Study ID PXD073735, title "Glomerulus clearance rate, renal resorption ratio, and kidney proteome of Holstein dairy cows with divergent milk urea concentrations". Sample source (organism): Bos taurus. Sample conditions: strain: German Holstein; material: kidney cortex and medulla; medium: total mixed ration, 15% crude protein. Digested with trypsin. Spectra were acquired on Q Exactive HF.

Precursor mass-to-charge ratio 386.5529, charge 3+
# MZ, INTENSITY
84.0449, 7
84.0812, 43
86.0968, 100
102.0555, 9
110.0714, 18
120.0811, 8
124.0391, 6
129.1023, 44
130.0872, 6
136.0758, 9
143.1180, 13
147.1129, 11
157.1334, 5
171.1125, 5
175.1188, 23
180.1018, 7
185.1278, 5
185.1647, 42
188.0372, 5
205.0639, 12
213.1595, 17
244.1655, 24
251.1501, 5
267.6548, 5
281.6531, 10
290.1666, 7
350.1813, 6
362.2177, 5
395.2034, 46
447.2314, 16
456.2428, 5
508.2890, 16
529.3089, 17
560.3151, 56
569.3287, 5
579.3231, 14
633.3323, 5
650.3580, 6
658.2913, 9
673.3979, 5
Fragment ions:
84.0449  E-H2O immonium
84.0812  K-NH3 immonium
86.0968  L/I immonium
102.0555  E immonium
110.0714  H immonium
136.0758  Y immonium
175.1188  y1
281.6531  b5-NH3^2
290.1666  b5^2
362.2177  b3-NH3
395.2034  y3
508.2890  y4
579.3231  b5
633.3323  b6-NH3
650.3580  b6
Call: KIHAEALGYR (prob. 90%)
Formula: C52H84N16O14 | Monoisotopic mass: 1156.6353 Da | Mass error: +1.4 ppm | Matched intensity: 48% | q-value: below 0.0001 | Protein match: Xylulose kinase (XYLB, Q3SYZ6) | Residues: 420-429 | Taxon: Bos taurus | Measured neutral mass: 1156.637 Da